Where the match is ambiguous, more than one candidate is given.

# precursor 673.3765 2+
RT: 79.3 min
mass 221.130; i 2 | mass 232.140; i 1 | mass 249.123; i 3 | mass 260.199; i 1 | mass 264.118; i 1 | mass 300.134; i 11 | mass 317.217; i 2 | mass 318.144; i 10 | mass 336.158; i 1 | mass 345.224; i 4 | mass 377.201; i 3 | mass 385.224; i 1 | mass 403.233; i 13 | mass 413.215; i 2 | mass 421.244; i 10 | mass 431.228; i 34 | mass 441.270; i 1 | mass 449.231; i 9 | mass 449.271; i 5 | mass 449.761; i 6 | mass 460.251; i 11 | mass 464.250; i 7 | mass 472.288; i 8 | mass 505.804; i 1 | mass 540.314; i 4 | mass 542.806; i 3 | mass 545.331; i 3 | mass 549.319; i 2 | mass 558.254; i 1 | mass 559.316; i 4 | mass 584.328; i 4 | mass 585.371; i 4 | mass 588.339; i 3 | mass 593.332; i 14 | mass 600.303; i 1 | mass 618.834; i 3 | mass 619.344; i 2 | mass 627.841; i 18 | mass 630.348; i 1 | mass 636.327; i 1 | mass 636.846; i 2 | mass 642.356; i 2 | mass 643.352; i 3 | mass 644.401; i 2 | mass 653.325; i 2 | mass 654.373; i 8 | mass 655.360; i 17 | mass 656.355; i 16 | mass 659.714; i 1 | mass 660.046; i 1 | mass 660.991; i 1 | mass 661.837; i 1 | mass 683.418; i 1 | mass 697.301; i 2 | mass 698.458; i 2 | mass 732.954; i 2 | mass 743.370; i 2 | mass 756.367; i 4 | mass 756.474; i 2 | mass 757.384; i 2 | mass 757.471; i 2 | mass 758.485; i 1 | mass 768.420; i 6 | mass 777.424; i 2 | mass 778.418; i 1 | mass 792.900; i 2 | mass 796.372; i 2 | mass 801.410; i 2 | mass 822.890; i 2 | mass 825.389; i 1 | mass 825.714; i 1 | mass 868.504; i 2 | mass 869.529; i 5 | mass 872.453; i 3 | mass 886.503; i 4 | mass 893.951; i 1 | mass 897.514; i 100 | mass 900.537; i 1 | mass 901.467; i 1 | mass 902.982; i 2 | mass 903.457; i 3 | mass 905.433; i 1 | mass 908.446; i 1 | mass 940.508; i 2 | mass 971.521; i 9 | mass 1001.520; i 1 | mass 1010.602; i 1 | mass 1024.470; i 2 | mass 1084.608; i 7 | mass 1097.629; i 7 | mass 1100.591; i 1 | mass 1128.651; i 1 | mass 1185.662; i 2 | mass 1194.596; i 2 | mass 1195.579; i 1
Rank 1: FTSIPQLVDIGR [secure, 99%]
Mods: none
Molecular formula: C61H100N16O18
Theoretical neutral mass: 1344.7402 Da
Matched intensity: 41%
Measured neutral mass: 1344.738 Da
Residues whose order the peaks leave open: F1-T2, P5-L7, G11-R12
Peak annotations: y2 +GR at 232.140; y3 +I at 345.224; y4 +D at 460.251; y5 +V at 559.316; y8 +PQL at 897.514; y9 +I at 1010.602; y9 2+ at 505.804; y10 +S at 1097.629; y10 2+ at 549.319; b2 +FT at 249.123; b3 +S at 336.158; b8 at 886.503; b9 +D at 1001.520; y10-H2O 2+ at 540.314; b3-H2O at 318.144; b4-H2O at 431.228; a2 at 221.130; internal LVDI at 441.270

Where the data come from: Cleaved with trypsin. The instrument was LTQ Orbitrap Velos, and the fragmentation method was CID.